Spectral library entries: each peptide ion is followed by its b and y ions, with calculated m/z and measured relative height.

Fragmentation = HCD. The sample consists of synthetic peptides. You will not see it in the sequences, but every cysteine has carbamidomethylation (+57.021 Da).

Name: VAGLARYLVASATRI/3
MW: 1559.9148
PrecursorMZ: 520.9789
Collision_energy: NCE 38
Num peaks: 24
132.102 2 y1
171.113 28 b2
228.134 9 b3
284.682 1 b6²⁺
288.203 2 y2
366.214 2 b7²⁺
389.251 6 y3
422.756 1 b8²⁺
460.288 11 y4
547.320 27 y5
568.357 4 b6
575.341 2 y10²⁺
610.859 19 y11²⁺
618.357 38 y6
667.401 6 y12²⁺
695.912 100 y13²⁺
717.425 19 y7
731.420 92 b7
731.430 92 y14²⁺
830.509 6 y8
844.504 17 b8
943.572 3 b9
993.573 5 y9
1014.609 1 b10

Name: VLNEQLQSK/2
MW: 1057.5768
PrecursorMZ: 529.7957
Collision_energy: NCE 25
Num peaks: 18
147.113 2 y1
213.160 38 b2
234.145 10 y2
327.203 6 b3
362.203 7 y3
366.698 1 y6²⁺
423.719 11 y7²⁺
456.245 2 b4
475.287 8 y4
480.261 14 y8²⁺
584.304 2 b5
603.346 11 y5
697.388 2 b6
732.389 16 y6
825.446 2 b7
846.432 100 y7
912.479 1 b8
959.516 12 y8

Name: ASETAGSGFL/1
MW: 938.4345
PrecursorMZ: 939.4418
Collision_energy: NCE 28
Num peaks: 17
132.102 2 y1
159.076 19 b2
279.170 56 y2
288.119 27 b3
336.192 25 y3
389.167 88 b4
423.224 23 y4
460.204 79 b5
480.245 95 y5
517.225 61 b6
551.282 100 y6
604.257 70 b7
652.330 67 y7
661.279 94 b8
781.373 12 y8
808.347 84 b9
868.405 3 y9

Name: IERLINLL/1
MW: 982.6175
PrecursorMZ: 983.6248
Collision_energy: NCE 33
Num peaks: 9
243.134 14 b2
245.186 2 y2
399.235 31 b3
512.319 7 b4
625.403 6 b5
739.446 21 b6
741.498 37 y6
852.530 16 b7
870.541 100 y7

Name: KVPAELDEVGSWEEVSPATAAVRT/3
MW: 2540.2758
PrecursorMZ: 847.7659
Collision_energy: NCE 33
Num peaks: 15
120.066 8 y1
228.171 8 b2
276.167 7 y2
375.235 9 y3
393.727 11 y8²⁺
446.272 9 y4
517.309 10 y5
618.357 21 y6
689.394 11 y7
786.447 100 y8
873.479 66 y9
972.547 20 y10
981.525 13 b9
1101.590 14 y11
1125.579 13 b11

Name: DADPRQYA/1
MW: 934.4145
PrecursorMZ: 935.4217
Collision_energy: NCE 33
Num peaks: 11
187.071 1 b2
253.118 1 y2
302.098 1 b3
381.177 1 y3
537.278 1 y4
555.252 1 b5
634.331 100 y5
683.311 1 b6
749.358 1 y6
820.395 1 y7
846.374 1 b7

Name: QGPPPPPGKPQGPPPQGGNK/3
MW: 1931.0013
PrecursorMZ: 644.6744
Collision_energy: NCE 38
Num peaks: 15
147.113 54 y1
186.087 50 b2
283.140 49 b3
375.199 12 y4
538.778 17 y11²⁺
600.310 21 y6
671.351 16 b7
679.862 36 y14²⁺
697.363 22 y7
728.389 100 y15²⁺
776.915 76 y16²⁺
794.416 25 y8
825.442 12 y17²⁺
851.437 29 y9
1076.548 41 y11

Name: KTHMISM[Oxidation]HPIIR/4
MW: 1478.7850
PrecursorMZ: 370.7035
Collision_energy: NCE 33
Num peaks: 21
175.119 23 y1
184.108 1 b3²⁺
230.150 1 b2
249.674 41 y4²⁺
288.203 30 y2
318.203 13 y5²⁺
349.686 1 b6²⁺
367.209 7 b3
391.721 2 y6²⁺
401.287 40 y3
417.555 1 y10³⁺
435.237 8 y7²⁺
491.779 2 y8²⁺
498.340 100 y4
557.299 1 y9²⁺
611.333 1 b5
635.399 13 y5
698.365 1 b6
782.434 1 y6
869.466 2 y7
1113.591 1 y9

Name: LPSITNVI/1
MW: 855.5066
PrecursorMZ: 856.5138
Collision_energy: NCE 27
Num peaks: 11
211.144 9 b2
231.170 4 y2
298.176 35 b3
345.213 2 y3
411.260 22 b4
446.261 7 y4
512.308 27 b5
559.345 2 y5
626.351 41 b6
725.419 100 b7
743.430 23 y7

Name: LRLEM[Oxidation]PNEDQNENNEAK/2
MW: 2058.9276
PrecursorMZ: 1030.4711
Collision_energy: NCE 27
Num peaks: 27
147.113 17 y1
218.150 56 y2
270.192 12 b2
347.193 16 y3
383.277 7 b3
461.235 27 y4
512.319 52 b4
575.278 44 y5
659.354 78 b5
704.321 11 y6
818.364 17 y7
857.378 20 b14²⁺
870.450 13 b7
921.900 56 b15²⁺
946.422 79 y8
957.418 47 b16²⁺
1061.449 29 y9
1114.520 100 b9
1190.492 11 y10
1242.578 21 b10
1356.621 12 b11
1401.588 39 y12
1485.664 38 b12
1548.623 15 y13
1599.707 24 b13
1713.750 12 b14
1842.792 34 b15

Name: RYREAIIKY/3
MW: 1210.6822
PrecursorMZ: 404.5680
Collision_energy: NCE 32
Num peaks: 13
182.081 63 y1
238.640 6 b3²⁺
303.161 21 b4²⁺
310.176 9 y2
320.172 3 b2
338.680 63 b5²⁺
395.222 100 b6²⁺
451.764 45 b7²⁺
476.273 2 b3
515.811 97 b8²⁺
676.353 3 b5
789.437 18 b6
902.521 4 b7

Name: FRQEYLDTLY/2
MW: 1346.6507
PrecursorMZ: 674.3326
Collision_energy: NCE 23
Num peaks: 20
182.081 44 y1
295.165 35 y2
304.177 2 b2
362.674 1 b5²⁺
396.213 5 y3
419.216 4 b6²⁺
432.235 1 b3
476.730 9 b7²⁺
511.240 4 y4
527.254 100 b8²⁺
561.278 17 b4
583.796 30 b9²⁺
624.324 2 y5
724.341 9 b5
787.387 1 y6
837.425 14 b6
952.452 14 b7
1044.488 1 y8
1053.500 52 b8
1166.584 25 b9

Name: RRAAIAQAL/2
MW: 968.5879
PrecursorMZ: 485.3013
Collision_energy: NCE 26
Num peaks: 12
132.102 22 y1
203.139 29 y2
284.688 9 b5²⁺
313.210 6 b2
320.206 17 b6²⁺
331.198 8 y3
384.235 100 b7²⁺
402.235 4 y4
419.754 97 b8²⁺
568.368 5 b5
639.405 10 b6
767.464 14 b7

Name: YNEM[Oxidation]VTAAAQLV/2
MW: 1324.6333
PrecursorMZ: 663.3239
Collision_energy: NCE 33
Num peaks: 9
118.086 34 y1
231.170 100 y2
278.114 16 b2
407.156 16 b3
554.192 21 b4
653.260 24 b5
825.345 57 b7
896.382 67 b8
967.419 24 b9